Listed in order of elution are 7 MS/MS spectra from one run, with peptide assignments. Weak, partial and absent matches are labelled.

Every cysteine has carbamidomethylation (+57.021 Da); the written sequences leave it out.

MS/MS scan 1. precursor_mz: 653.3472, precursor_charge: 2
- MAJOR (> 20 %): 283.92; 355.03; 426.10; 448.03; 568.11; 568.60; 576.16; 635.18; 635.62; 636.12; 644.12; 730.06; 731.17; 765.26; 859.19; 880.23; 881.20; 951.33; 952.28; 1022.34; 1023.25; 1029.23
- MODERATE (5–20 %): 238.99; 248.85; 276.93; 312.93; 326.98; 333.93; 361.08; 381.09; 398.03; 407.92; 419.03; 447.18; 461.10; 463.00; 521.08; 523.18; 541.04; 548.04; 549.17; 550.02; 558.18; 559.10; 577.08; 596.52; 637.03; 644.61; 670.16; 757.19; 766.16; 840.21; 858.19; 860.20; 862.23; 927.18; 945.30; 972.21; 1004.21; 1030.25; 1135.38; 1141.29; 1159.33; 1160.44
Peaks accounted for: 283.92 -> b3; 326.98 -> a4; 355.03 -> b4; 361.08 -> y3; 398.03 -> a5; 426.10 -> b5; 448.03 -> y4; 523.18 -> b6-H2O; 541.04 -> b6; 549.17 -> y5; 559.10 -> y11-H2O(2+); 568.11 -> y11(2+); 644.12 -> prec-H2O(2+); 670.16 -> b7; 757.19 -> b8; 765.26 -> y7; 766.16 -> y7 13C; 840.21 -> b9-H2O; 858.19 -> b9; 862.23 -> y8-H2O; 880.23 -> y8; 881.20 -> y8 13C; 927.18 -> b10-H2O; 945.30 -> b10; 951.33 -> y9; 952.28 -> y9 13C; 1022.34 -> y10; 1023.25 -> y10 13C; 1135.38 -> y11; 1159.33 -> b12; 1160.44 -> b12 13C
Putative IDs:
1. GLLAADESTSTIK (confident)
Formula: C55H96N14O22
Backbone bonds with an ion: 10 of 12

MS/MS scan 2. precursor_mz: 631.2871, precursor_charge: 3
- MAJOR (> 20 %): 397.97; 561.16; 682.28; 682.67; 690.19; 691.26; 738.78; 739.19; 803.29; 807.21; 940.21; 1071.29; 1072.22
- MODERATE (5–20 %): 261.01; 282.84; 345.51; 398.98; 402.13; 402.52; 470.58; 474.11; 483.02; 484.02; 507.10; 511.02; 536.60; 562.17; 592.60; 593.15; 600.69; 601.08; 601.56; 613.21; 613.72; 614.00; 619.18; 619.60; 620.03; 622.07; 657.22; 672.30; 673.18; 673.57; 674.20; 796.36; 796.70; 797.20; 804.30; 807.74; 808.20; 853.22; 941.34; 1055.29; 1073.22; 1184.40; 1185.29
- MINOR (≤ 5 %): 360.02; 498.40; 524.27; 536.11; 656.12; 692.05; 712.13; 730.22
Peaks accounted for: 261.01 -> y2; 360.02 -> y3; 397.97 -> b4-H2O; 402.13 -> y7(2+); 470.58 -> b8-H2O(2+); 474.11 -> y4; 511.02 -> b5-H2O; 536.11 -> b9-H2O(2+); 561.16 -> y5; 562.17 -> y5 13C; 593.15 -> b10-NH3(2+) or b10-H2O(2+); 600.69 -> y10(2+); 657.22 -> b11-H2O(2+); 672.30 -> y6-H2O; 673.18 -> y6-NH3 or y11-H2O(2+); 682.28 -> y11(2+); 690.19 -> y6; 691.26 -> y6 13C; 738.78 -> y12(2+); 796.70 -> y13(2+); 803.29 -> y7; 804.30 -> y7 13C; 807.21 -> b14-H2O(2+); 853.22 -> y14(2+); 940.21 -> b8-H2O; 941.34 -> b8-H2O 13C; 1071.29 -> b9-H2O; 1072.22 -> b9-H2O 13C; 1184.40 -> b10-H2O; 1185.29 -> b10-H2O 13C
Putative IDs:
1. EGNDLYHEMIESNVNK (confident)
Formula: C79H122N22O30S
Backbone bonds with an ion: 11 of 15

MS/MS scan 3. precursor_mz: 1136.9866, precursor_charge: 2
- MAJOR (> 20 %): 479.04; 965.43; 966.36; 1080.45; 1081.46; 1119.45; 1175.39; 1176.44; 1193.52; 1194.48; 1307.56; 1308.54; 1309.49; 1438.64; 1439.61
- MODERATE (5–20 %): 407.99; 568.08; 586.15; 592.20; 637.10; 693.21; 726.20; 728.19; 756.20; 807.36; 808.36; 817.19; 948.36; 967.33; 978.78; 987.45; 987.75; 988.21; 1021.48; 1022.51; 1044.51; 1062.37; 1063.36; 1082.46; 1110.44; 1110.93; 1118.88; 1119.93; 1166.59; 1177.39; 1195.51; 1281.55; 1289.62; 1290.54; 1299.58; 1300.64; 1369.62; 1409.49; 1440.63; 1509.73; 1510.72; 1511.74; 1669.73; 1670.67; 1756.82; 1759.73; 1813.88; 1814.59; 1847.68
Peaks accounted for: 586.15 -> b6-H2O; 592.20 -> y5; 693.21 -> y6; 807.36 -> y7; 808.36 -> y7 13C; 817.19 -> b8-H2O; 948.36 -> y9-NH3 or b9-H2O; 965.43 -> y9; 966.36 -> b9; 967.33 -> b9 13C; 987.45 -> y18(2+); 1062.37 -> b10-H2O; 1080.45 -> y10; 1081.46 -> y10 13C; 1175.39 -> b11-H2O; 1193.52 -> y11; 1194.48 -> y11 13C; 1289.62 -> y12-H2O; 1307.56 -> y12; 1308.54 -> b12; 1309.49 -> b12 13C; 1438.64 -> y13; 1439.61 -> y13 13C; 1509.73 -> y14; 1510.72 -> y14 13C; 1669.73 -> y15; 1670.67 -> y15 13C; 1756.82 -> y16; 1813.88 -> y17; 1847.68 -> b18-H2O
Putative IDs:
1. EGICGSCAMNIDGTNTLACTK (confident)
Formula: C88H149N27O35S4
Backbone bonds with an ion: 13 of 20

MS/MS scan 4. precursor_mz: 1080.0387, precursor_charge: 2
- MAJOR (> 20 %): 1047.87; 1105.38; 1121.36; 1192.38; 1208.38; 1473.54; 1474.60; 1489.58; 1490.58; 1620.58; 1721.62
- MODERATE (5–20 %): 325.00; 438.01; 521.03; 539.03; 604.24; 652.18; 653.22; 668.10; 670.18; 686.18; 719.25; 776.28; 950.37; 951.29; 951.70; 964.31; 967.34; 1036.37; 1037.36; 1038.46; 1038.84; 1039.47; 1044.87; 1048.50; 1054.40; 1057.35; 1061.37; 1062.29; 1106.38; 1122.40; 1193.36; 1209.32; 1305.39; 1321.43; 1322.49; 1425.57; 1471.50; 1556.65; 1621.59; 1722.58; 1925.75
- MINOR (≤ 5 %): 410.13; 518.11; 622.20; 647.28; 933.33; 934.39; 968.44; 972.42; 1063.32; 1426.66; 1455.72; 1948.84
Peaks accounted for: 325.00 -> b3; 410.13 -> a4; 438.01 -> b4; 518.11 -> y5; 521.03 -> b5-H2O; 539.03 -> b5; 647.28 -> y6; 668.10 -> b6-H2O; 686.18 -> b6; 776.28 -> y7; 950.37 -> b9-NH3; 951.29 -> b9-NH3 13C; 967.34 -> b9; 968.44 -> b9 13C; 1036.37 -> b10-H2O; 1054.40 -> b10; 1105.38 -> y10; 1106.38 -> y10 13C; 1192.38 -> y11; 1193.36 -> y11 13C; 1305.39 -> y12; 1473.54 -> y14; 1474.60 -> y14 13C; 1620.58 -> y15; 1621.59 -> y15 13C; 1721.62 -> y16; 1722.58 -> y16 13C; 1925.75 -> b18; 1948.84 -> y18
Putative IDs:
1. PINITM[Oxidation]PALSPTMEEGNLSK (possible)
2. PINITMPALSPTM[Oxidation]EEGNLSK (possible)

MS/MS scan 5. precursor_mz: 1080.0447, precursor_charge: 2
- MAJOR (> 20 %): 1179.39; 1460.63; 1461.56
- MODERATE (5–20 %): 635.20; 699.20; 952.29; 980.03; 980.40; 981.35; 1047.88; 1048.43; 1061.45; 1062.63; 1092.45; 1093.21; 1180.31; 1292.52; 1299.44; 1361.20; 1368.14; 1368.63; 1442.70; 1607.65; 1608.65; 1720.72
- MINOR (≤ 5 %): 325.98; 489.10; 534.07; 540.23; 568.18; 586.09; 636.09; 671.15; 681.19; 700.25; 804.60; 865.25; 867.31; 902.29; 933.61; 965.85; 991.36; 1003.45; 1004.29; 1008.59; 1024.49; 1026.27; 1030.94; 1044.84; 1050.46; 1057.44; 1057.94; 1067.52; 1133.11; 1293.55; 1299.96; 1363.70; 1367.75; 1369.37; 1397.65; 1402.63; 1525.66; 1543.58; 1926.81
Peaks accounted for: 325.98 -> b3; 681.19 -> b6-H2O; 699.20 -> b6; 700.25 -> b6 13C; 867.31 -> b8; 965.85 -> y18-H2O(2+); 980.40 -> b9; 981.35 -> b9 13C; 1050.46 -> b10-NH3; 1067.52 -> b10; 1092.45 -> y10; 1179.39 -> y11; 1180.31 -> y11 13C; 1292.52 -> y12; 1293.55 -> y12 13C; 1363.70 -> y13; 1368.63 -> a13; 1442.70 -> y14-H2O; 1460.63 -> y14; 1461.56 -> y14 13C; 1525.66 -> b14; 1607.65 -> y15; 1608.65 -> y15 13C; 1720.72 -> y16
Putative IDs:
1. PIDILM[Oxidation]PALSPTMEEGTLSK (probable)
Formula: C94H159N21O32S2
Backbone bonds with an ion: 9 of 19

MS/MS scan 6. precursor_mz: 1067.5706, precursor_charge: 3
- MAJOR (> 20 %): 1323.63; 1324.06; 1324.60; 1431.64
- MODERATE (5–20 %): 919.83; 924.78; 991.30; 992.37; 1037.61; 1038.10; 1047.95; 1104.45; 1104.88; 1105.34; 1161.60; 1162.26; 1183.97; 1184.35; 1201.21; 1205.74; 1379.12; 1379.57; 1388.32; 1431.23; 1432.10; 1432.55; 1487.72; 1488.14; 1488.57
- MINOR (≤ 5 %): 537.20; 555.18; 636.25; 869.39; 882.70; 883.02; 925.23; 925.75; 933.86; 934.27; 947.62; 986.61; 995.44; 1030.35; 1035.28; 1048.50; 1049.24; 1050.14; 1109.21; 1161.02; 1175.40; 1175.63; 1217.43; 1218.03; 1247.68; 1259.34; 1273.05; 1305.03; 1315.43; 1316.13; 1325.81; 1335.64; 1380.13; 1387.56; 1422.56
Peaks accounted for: 869.39 -> y15(2+); 992.37 -> y26(3+); 1047.95 -> y18(2+); 1104.88 -> y19(2+); 1161.02 -> y20(2+); 1175.63 -> y10; 1324.06 -> y23(2+); 1431.64 -> y25(2+); 1488.14 -> y26(2+)
Putative IDs:
1. LLLSQPDLLLLDEPTNHLDAETIAWLEK (probable)
Formula: C146H234N34O46
Backbone bonds with an ion: 8 of 27

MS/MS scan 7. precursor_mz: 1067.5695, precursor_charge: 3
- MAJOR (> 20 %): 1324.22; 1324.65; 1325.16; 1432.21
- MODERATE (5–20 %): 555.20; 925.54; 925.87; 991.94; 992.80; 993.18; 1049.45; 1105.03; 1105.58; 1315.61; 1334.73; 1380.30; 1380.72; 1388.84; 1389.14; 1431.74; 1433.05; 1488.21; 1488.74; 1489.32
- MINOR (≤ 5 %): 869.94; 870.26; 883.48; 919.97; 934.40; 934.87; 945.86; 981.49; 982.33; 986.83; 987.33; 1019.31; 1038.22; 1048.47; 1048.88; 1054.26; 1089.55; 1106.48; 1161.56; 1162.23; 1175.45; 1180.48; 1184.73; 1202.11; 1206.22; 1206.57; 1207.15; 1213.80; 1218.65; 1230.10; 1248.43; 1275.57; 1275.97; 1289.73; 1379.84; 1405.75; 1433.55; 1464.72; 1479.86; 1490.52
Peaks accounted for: 555.20 -> b5; 1089.55 -> b10-NH3; 1105.03 -> y19(2+); 1175.45 -> y10; 1334.73 -> b12; 1488.21 -> y26(2+)
Putative IDs:
1. LLLSQPDLLLLDEPTNHLDAETIAWLEK (possible)
2. QVVGERTVYGLSDGVLPDPIITVFTPDANK (unlikely)

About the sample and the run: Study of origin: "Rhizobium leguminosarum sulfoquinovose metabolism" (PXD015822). Sample: Rhizobium cf. leguminosarum. Conditions of this sample: material: whole cell lysate; treatment: sulfoquinovose. Proteolysis was carried out with trypsin. The instrument was LTQ Orbitrap Elite, and the fragmentation method was CID. The fragment scans are low resolution (about ±0.5 m/z).